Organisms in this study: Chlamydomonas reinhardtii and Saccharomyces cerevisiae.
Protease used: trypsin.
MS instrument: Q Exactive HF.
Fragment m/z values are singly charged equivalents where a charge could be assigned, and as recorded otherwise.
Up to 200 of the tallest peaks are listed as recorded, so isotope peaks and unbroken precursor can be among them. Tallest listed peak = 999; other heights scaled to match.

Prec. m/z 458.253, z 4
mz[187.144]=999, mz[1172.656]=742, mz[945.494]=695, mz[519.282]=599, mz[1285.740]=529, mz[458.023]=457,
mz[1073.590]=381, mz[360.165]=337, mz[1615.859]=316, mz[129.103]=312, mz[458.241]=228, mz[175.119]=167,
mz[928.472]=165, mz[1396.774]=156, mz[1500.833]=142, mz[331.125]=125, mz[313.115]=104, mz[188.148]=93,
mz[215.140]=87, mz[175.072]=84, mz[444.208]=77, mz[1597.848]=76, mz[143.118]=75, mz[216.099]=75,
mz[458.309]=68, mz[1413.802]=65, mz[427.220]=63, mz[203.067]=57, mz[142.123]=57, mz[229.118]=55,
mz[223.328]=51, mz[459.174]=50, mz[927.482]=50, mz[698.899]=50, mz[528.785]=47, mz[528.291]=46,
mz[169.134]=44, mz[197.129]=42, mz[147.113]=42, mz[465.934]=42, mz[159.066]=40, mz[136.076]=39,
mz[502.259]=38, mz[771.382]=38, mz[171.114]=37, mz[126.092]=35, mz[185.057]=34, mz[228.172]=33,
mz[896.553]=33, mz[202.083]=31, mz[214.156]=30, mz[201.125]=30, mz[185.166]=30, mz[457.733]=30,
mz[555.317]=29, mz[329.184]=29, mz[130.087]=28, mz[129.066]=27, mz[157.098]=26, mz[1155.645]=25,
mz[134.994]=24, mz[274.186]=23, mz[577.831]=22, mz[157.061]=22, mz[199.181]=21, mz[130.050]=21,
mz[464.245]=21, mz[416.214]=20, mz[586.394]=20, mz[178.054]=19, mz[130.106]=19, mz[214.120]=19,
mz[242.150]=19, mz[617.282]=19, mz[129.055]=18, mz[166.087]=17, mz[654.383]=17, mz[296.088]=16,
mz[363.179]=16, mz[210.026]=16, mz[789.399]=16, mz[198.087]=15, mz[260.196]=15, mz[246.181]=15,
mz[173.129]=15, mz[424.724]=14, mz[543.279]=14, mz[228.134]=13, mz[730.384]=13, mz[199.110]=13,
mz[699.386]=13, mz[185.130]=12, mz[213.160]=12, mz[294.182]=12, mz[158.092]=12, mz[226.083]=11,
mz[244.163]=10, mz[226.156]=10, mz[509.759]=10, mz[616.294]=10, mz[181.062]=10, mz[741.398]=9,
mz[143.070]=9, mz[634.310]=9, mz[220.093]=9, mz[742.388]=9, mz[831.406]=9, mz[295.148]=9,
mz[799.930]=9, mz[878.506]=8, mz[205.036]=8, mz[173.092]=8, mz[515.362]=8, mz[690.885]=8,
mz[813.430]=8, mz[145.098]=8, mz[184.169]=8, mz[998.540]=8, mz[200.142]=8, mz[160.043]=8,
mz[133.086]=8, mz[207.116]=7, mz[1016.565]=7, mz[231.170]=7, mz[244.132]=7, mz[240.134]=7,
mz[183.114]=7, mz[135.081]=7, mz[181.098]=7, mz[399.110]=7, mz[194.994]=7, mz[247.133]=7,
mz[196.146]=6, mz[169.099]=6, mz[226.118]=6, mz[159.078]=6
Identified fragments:
- 175.119: y1 +R
- 519.282: y4 +GMR
- 634.310: y5 +D
- 424.724: y7++ +TI
- 945.494: y8 +P
- 1073.590: y9 +K
- 1172.656: y10 +V
- 1285.740: y11 +I
- 1413.802: y12 +Q
- 1500.833: y13 +S
- 1615.859: y14 +D
- 215.140: b2 +TI
- 158.092: y1-NH3
- 502.259: y4-NH3
- 616.294: y5-H2O
- 617.282: y5-NH3
- 416.214: y7-NH3++
- 927.482: y8-H2O
- 928.472: y8-NH3
- 464.245: y8-H2O++
- 528.291: y9-H2O++
- 528.785: y9-NH3++
- 577.831: y10-H2O++
- 1396.774: y12-NH3
- 1597.848: y14-H2O
- 197.129: b2-H2O
- 187.144: a2
- 171.114: internal PT-CO
- 175.072: internal DS-CO
- 181.098: internal PT-H2O
- 185.057: internal DS-H2O
- 185.166: internal IV-CO
- 198.087: internal SQ-H2O
- 199.110: internal PT
- 201.125: internal ID-CO
- 203.067: internal DS
- 213.160: internal IV
- 214.156: internal QI-CO
- 216.099: internal SQ
- 226.156: internal KP
- 228.172: internal VK
- 229.118: internal ID
- 242.150: internal QI
- 313.115: internal DSQ-H2O
- 329.184: internal SQI
- 331.125: internal DSQ
- 427.220: internal PTID
- 444.208: internal IDSQ
- 188.148: a2 13C
Best candidate: TIDSQIVKPTIDGMRR
Confidence: 0.99
Close rivals: none found
Modifications: none; Chemical formula: C77H136N24O25S; Calculated mass: 1828.9829 Da; Cleavages seen: 11 of 15